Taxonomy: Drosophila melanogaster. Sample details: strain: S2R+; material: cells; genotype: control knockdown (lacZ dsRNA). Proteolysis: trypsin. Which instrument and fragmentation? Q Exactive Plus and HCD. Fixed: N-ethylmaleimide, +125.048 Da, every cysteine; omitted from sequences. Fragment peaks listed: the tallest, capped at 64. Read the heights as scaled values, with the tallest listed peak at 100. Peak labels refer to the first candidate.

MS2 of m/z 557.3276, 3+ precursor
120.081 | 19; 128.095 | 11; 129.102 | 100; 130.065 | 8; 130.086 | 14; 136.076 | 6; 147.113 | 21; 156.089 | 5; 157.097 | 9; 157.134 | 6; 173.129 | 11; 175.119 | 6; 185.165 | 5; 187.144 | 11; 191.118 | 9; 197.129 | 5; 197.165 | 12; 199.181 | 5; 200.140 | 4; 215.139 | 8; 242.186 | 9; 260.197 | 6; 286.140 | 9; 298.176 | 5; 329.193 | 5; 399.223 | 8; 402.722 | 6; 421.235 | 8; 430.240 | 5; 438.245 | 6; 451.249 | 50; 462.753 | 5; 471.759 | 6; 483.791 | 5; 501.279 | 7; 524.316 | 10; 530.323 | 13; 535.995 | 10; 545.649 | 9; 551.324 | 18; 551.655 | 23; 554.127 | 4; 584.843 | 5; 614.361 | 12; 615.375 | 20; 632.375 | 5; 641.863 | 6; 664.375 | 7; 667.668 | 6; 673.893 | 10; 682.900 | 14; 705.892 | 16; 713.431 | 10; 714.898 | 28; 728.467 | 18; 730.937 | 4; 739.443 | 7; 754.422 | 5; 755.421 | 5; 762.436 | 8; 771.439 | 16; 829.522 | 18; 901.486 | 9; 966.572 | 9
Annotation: 147.113 y1+ +K; 260.197 y2+ +L; 728.467 y6+; 829.522 y7+ +T; 966.572 y8+ +H; 483.791 y8++; 664.375 y11++ +TIM(ox); 714.898 y12++ +T; 771.439 y13++ +L; 242.186 b2+ +KL; 421.235 b7++; 471.759 b8++ +T; 584.843 b10++ +IL; 641.863 b11++ +N; 705.892 b12++ +Q; 762.436 b13++ +L; 129.102 y1-H2O+; 130.086 y1-NH3+; 632.375 y11-CH4SO++; 682.900 y12-CH4SO++; 739.443 y13-CH4SO++; 462.753 b8-H2O++; 535.995 precursor-CH4SO+++; 551.324 precursor-H2O+++; 551.655 precursor-NH3+++
Proposed sequence: KLTTIM(ox)HTILNQLK
P(correct): 0.99
PTMs: oxidation on M6
Elemental formula: C74H132N20O21S
Calculated monoisotopic mass: 1668.9597 Da
Mass error: +0.8 ppm
Matched intensity: 52%
Source protein: Nuclear pore complex protein Nup205 (Nup205, Q8IQV9)
Position in protein: 1909-1922
Species: Drosophila melanogaster
Residues whose order the peaks leave open: T4-M6